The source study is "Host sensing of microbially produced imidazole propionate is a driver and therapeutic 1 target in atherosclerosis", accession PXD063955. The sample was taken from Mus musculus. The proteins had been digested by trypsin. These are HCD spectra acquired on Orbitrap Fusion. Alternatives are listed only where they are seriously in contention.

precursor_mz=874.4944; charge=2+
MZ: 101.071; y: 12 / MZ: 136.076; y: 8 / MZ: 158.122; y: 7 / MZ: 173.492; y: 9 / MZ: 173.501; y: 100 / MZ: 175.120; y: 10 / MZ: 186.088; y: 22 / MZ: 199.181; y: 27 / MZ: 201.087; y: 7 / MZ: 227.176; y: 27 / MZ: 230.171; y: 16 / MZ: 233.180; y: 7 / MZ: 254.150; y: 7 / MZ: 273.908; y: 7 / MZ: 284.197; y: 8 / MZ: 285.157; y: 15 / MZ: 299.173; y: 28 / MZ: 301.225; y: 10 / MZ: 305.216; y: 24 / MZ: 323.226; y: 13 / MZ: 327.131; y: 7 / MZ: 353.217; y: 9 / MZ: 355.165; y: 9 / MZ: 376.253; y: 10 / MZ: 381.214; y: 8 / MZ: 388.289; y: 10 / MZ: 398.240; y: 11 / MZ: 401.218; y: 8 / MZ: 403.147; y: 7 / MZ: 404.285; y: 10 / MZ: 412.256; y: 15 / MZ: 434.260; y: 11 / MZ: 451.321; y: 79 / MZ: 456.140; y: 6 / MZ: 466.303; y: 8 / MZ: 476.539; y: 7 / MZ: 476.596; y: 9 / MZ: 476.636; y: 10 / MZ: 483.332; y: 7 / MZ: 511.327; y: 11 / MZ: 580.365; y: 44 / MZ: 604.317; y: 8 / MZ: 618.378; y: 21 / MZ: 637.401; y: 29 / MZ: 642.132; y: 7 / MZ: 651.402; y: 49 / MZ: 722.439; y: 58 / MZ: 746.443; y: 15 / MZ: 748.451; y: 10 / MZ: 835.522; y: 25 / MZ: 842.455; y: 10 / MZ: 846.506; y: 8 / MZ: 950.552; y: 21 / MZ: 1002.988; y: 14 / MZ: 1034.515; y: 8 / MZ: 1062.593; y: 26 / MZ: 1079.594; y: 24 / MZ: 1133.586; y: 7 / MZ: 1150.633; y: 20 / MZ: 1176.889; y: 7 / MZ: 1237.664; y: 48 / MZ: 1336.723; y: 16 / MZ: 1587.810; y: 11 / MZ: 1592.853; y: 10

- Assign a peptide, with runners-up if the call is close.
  {"LLGQVSAEDLAAEK[TMTpro]": 0.99}

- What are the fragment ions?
  m/z 101.07: immonium Q
m/z 186.09: internal GQ
m/z 199.18: a2
m/z 201.09: internal AE
m/z 227.18: b2
m/z 284.20: b3
m/z 285.16: internal GQV
m/z 299.17: internal LGQ
m/z 305.22: cleaved tag
m/z 398.24: internal LGQV
m/z 403.15: internal SAED
m/z 412.26: b4
m/z 451.32: y1
m/z 483.33: a5
m/z 511.33: b5
m/z 580.37: y2
m/z 651.40: y3
m/z 722.44: y4
m/z 835.52: y5
m/z 950.55: y6
m/z 1079.59: y7
m/z 1150.63: y8
m/z 1237.66: y9
m/z 1336.72: y10

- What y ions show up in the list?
  y1, y2, y3, y4, y5, y6, y7, y8, y9 and y10.

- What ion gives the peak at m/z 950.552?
  m/z 950.552 = y6; the last 6 residues (DLAAEK), charge 1+.